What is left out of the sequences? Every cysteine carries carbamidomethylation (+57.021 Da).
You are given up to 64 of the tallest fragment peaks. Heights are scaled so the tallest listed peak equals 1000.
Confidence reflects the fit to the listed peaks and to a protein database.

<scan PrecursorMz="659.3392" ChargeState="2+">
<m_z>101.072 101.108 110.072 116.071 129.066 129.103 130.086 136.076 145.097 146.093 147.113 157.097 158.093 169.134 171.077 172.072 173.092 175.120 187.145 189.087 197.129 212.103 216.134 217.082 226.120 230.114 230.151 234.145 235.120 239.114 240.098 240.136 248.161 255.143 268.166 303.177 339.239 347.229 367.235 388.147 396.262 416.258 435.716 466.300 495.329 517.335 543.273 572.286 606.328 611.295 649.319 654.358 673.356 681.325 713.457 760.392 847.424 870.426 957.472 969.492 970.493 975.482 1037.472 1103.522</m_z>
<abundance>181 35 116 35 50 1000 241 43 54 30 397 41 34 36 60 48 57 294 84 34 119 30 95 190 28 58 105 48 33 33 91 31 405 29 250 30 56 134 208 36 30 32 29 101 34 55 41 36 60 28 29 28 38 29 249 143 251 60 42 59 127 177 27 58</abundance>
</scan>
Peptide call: LTQQSSQELQR [very strong]
Modified residues: none; Calculated monoisotopic mass: 1316.6684 Da; Mass error: -3.5 ppm; Share of listed intensity explained: 23%; Source protein: Exocyst complex component SEC5 (sec5, Q7S9K7); Residues: 522-532; Order not shown by the fragments: L1-T2, Q7-E8
Ion assignments: 175.120 [y1] | 303.177 [y2] | 416.258 [y3] | 673.356 [y5] | 760.392 [y6] | 847.424 [y7] | 975.482 [y8] | 1103.522 [y9] | 158.093 [y1-NH3] | 957.472 [y8-H2O] | 543.273 [y9-H2O²⁺] | 197.129 [b2-H2O] | 187.145 [a2] | 101.072 [immonium Q]

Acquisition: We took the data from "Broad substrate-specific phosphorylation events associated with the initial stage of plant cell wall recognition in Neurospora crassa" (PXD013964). The specimen is from Neurospora crassa. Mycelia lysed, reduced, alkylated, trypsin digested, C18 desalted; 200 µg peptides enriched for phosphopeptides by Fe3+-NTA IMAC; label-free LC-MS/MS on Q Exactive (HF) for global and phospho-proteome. For digestion, trypsin was used.